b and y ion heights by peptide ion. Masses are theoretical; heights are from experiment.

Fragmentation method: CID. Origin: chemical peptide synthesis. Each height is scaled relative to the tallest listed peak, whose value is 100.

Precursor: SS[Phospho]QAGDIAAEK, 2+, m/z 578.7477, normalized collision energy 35
{255.038, 8} "b2"
{276.155, 21} "y2"
{323.674, 2} "y6^2"
{347.193, 37} "y3"
{352.185, 1} "y7^2"
{383.096, 8} "b3"
{418.230, 62} "y4"
{451.733, 26} "y9^2"
{454.133, 38} "b4"
{511.155, 25} "b5"
{531.314, 90} "y5"
{535.232, 11} "y10^2"
{626.182, 20} "b6"
{646.341, 16} "y6"
{703.362, 100} "y7"
{739.266, 8} "b7"
{774.399, 68} "y8"
{810.303, 9} "b8"
{881.340, 7} "b9"
{902.458, 18} "y9"
{1010.383, 18} "b10"

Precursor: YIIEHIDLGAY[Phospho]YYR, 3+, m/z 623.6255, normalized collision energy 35
{277.155, 9} "b2"
{328.674, 2} "b5^2"
{338.182, 3} "y2"
{372.641, 2} "y4^2"
{385.216, 3} "b6^2"
{390.239, 5} "b3"
{408.160, 7} "y5^2"
{436.671, 23} "y6^2"
{442.729, 2} "b7^2"
{493.213, 16} "y7^2"
{499.271, 8} "b8^2"
{501.246, 8} "y3"
{519.281, 4} "b4"
{527.782, 6} "b9^2"
{550.726, 5} "y8^2"
{563.301, 10} "b10^2"
{607.268, 16} "y9^2"
{656.340, 1} "b5"
{675.798, 5} "y10^2"
{684.815, 6} "b11^2"
{740.319, 8} "y11^2"
{744.275, 14} "y4"
{766.347, 2} "b12^2"
{769.424, 3} "b6"
{796.861, 100} "y12^2"
{815.312, 3} "y5"
{847.879, 7} "b13^2"
{853.403, 7} "y13^2"
{872.334, 11} "y6"
{884.451, 7} "b7"
{985.418, 2} "y7"
{997.535, 9} "b8"
{1054.557, 2} "b9"
{1100.445, 3} "y8"

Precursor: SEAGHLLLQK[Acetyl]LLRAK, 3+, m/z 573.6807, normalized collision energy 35
{217.082, 7} "b2"
{288.119, 1} "b3"
{374.251, 2} "y3"
{385.766, 1} "y6^2"
{449.795, 2} "y7^2"
{482.199, 2} "b5"
{487.335, 6} "y4"
{506.337, 3} "y8^2"
{560.311, 5} "b10^2"
{562.879, 4} "y9^2"
{595.283, 1} "b6"
{600.419, 6} "y5"
{616.854, 1} "b11^2"
{619.421, 9} "y10^2"
{687.951, 10} "y11^2"
{708.367, 3} "b7"
{716.462, 19} "y12^2"
{751.446, 3} "b13^2"
{751.980, 100} "y13^2"
{770.525, 5} "y6"
{786.965, 3} "b14^2"
{816.501, 3} "y14^2"
{821.452, 3} "b8"
{898.583, 1} "y7"
{949.510, 1} "b9"

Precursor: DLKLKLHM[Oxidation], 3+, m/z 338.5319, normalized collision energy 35
{166.053, 31} "y1"
{208.602, 7} "y3^2"
{229.118, 10} "b2"
{272.649, 3} "y4^2"
{303.112, 10} "y2"
{329.191, 34} "y5^2"
{393.239, 100} "y6^2"
{416.196, 34} "y3"
{424.771, 86} "b7^2"
{449.781, 45} "y7^2"
{470.297, 7} "b4"
{544.291, 3} "y4"
{657.375, 7} "y5"

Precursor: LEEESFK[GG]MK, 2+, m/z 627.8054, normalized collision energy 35
{243.134, 37} "b2"
{278.153, 12} "y2"
{372.177, 11} "b3"
{377.699, 2} "y5^2"
{489.232, 5} "b7^2"
{501.219, 11} "b4"
{506.742, 17} "y7^2"
{520.291, 32} "y3"
{571.263, 22} "y8^2"
{588.251, 11} "b5"
{667.360, 31} "y4"
{735.320, 6} "b6"
{754.392, 61} "y5"
{883.434, 43} "y6"
{977.457, 14} "b7"
{1012.477, 100} "y7"
{1108.498, 11} "b8"
{1141.519, 5} "y8"

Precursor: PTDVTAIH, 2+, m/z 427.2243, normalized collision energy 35
{156.077, 45} "y1"
{199.108, 35} "b2"
{221.126, 4} "y4^2"
{269.161, 12} "y2"
{314.135, 20} "b3"
{328.174, 3} "y6^2"
{340.198, 2} "y3"
{413.203, 39} "b4"
{441.246, 35} "y4"
{514.251, 15} "b5"
{540.314, 24} "y5"
{585.288, 4} "b6"
{655.341, 100} "y6"
{698.372, 29} "b7"
{756.389, 28} "y7"

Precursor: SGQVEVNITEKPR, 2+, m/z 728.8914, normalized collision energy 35
{272.172, 26} "y2"
{273.119, 24} "b3"
{372.188, 14} "b4"
{400.267, 66} "y3"
{429.246, 2} "y7^2"
{478.780, 6} "y8^2"
{501.230, 17} "b5"
{529.309, 18} "y4"
{543.301, 24} "y9^2"
{593.309, 43} "b11^2"
{600.299, 15} "b6"
{630.357, 74} "y5"
{656.865, 19} "y11^2"
{685.375, 12} "y12^2"
{714.342, 7} "b7"
{743.441, 25} "y6"
{827.426, 25} "b8"
{857.484, 100} "y7"
{928.473, 6} "b9"
{956.552, 82} "y8"
{1057.516, 22} "b10"
{1085.595, 83} "y9"
{1184.663, 25} "y10"
{1185.611, 22} "b11"
{1282.664, 1} "b12"

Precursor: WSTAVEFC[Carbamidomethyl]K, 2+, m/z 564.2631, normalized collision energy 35
{274.119, 28} "b2"
{307.143, 10} "y2"
{341.665, 3} "y5^2"
{375.166, 3} "b3"
{446.203, 9} "b4"
{454.212, 29} "y3"
{545.272, 17} "b5"
{583.254, 69} "y4"
{674.314, 9} "b6"
{682.323, 50} "y5"
{753.360, 38} "y6"
{854.408, 100} "y7"
{941.440, 16} "y8"
{981.413, 3} "b8"

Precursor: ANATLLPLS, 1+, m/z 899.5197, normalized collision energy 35
{316.187, 7} "y3"
{429.271, 20} "y4"
{471.256, 7} "b5"
{542.355, 2} "y5"
{584.340, 100} "b6"
{681.393, 6} "b7"
{714.440, 2} "y7"
{794.477, 22} "b8"

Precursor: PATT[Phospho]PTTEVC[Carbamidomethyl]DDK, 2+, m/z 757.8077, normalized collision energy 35
{262.140, 6} "y2"
{270.145, 3} "b3"
{377.167, 4} "y3"
{383.158, 1} "y6^2"
{451.159, 13} "b4"
{484.205, 2} "y8^2"
{532.732, 2} "y9^2"
{537.197, 13} "y4"
{636.266, 10} "y5"
{649.259, 4} "b6"
{673.763, 2} "y11^2"
{709.281, 41} "y12^2"
{765.308, 4} "y6"
{866.356, 8} "y7"
{879.350, 1} "b8"
{967.404, 1} "y8"
{978.418, 2} "b9"
{1064.456, 100} "y9"
{1138.449, 2} "b10"
{1245.470, 2} "y10"
{1253.476, 9} "b11"
{1346.518, 2} "y11"
{1368.503, 5} "b12"

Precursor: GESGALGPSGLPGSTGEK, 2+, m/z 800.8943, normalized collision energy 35
{274.103, 1} "b3"
{333.177, 2} "y3"
{402.162, 3} "b5"
{434.225, 3} "y4"
{515.246, 17} "b6"
{521.257, 2} "y5"
{543.775, 5} "y12^2"
{572.267, 12} "b7"
{578.278, 2} "y6"
{600.317, 6} "y13^2"
{635.836, 2} "y14^2"
{664.346, 3} "y15^2"
{675.331, 80} "y7"
{707.862, 11} "y16^2"
{756.352, 4} "b9"
{788.415, 4} "y8"
{813.374, 2} "b10"
{845.436, 10} "y9"
{926.458, 39} "b11"
{932.468, 2} "y10"
{1023.511, 2} "b12"
{1029.521, 62} "y11"
{1086.543, 100} "y12"
{1167.564, 3} "b14"
{1199.627, 21} "y13"
{1268.612, 3} "b15"
{1270.664, 1} "y14"
{1454.676, 3} "b17"

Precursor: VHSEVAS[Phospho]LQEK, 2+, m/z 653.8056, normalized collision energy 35
{237.135, 7} "b2"
{324.167, 2} "b3"
{453.209, 1} "b4"
{517.298, 3} "y4"
{552.278, 2} "b5"
{604.271, 100} "y10^2"
{623.315, 4} "b6"
{684.296, 2} "y5"
{755.333, 2} "y6"
{1070.477, 8} "y9"
{1160.498, 1} "b10"

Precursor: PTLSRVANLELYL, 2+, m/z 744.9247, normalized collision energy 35
{295.165, 17} "y2"
{399.224, 1} "b4"
{408.249, 4} "y3"
{420.240, 4} "b8^2"
{476.782, 4} "b9^2"
{537.292, 7} "y4"
{541.304, 37} "b10^2"
{555.325, 6} "b5"
{589.332, 21} "y10^2"
{597.846, 100} "b11^2"
{645.874, 3} "y11^2"
{650.376, 6} "y5"
{654.393, 11} "b6"
{679.377, 48} "b12^2"
{696.398, 3} "y12^2"
{725.430, 20} "b7"
{764.419, 3} "y6"
{835.456, 3} "y7"
{839.473, 14} "b8"
{934.524, 2} "y8"
{952.557, 29} "b9"
{1081.600, 34} "b10"
{1177.658, 7} "y10"
{1194.684, 46} "b11"
{1290.742, 2} "y11"

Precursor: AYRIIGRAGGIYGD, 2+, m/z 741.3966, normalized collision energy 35
{235.108, 7} "b2"
{354.130, 18} "y3"
{391.209, 36} "b3"
{415.753, 21} "b7^2"
{451.272, 7} "b8^2"
{479.783, 14} "b9^2"
{504.293, 11} "b4"
{508.293, 21} "b10^2"
{564.835, 29} "b11^2"
{581.257, 7} "y6"
{617.377, 29} "b5"
{624.346, 32} "y12^2"
{646.367, 32} "b12^2"
{652.294, 14} "y7"
{674.398, 100} "b6"
{705.878, 14} "y13^2"
{808.395, 11} "y8"
{830.500, 14} "b7"
{865.416, 68} "y9"
{958.558, 4} "b9"
{978.500, 71} "y10"
{1091.584, 93} "y11"